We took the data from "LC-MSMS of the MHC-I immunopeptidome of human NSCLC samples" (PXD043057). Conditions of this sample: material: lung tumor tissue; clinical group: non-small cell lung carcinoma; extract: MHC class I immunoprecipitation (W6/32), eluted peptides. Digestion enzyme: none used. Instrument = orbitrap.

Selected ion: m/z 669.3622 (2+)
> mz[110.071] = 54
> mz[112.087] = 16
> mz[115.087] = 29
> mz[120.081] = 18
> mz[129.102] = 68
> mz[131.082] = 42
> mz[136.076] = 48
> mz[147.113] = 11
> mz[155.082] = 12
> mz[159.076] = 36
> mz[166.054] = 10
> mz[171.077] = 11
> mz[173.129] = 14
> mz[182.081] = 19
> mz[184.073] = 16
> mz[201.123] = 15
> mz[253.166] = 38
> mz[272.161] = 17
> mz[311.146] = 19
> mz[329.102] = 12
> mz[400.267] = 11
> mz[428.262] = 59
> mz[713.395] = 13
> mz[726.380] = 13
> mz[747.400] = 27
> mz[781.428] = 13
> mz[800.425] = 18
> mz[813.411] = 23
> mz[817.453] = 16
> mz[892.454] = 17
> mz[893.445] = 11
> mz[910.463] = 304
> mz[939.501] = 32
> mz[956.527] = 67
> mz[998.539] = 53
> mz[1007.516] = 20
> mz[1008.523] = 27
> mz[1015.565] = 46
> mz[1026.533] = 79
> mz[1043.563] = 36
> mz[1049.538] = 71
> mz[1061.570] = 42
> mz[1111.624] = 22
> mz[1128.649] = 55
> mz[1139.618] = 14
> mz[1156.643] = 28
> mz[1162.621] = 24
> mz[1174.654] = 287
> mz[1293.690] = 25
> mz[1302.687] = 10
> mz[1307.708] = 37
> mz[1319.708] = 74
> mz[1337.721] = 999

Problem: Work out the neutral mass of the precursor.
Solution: (m/z − 1.00728) × 2 = 1336.710 Da.

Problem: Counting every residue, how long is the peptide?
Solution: A total of 12 residues.

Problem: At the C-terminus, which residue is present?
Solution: Tyrosine [Y].

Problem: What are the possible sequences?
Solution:
* SALRPSTSRSLY: 99%

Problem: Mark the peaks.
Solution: y1 = 182.081 | y6 = 726.380 | y7 = 813.411 | y8 = 910.463 | b2 = 159.076 | b3 = 272.161 | b4 = 428.262 | b7 = 713.395 | b8 = 800.425 | b9 = 956.527 | b10 = 1043.563 | b11 = 1156.643 | y8-H2O = 892.454 | y8-NH3 = 893.445 | y9-NH3 = 1049.538 | y10-NH3 = 1162.621 | b9-NH3 = 939.501 | b10-NH3 = 1026.533 | b11-NH3 = 1139.618 | a2 = 131.082 | a4 = 400.267 | a10 = 1015.565 | a11 = 1128.649 | precursor = 1337.721 | immonium R-NH3 = 112.087 | immonium Y = 136.076

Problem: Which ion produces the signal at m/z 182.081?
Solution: The identity of the m/z 182.081 peak is y1: the last residue (Y), charge 1+.

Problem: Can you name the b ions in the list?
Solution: b2, b3, b4, b7, b8, b9, b10 and b11.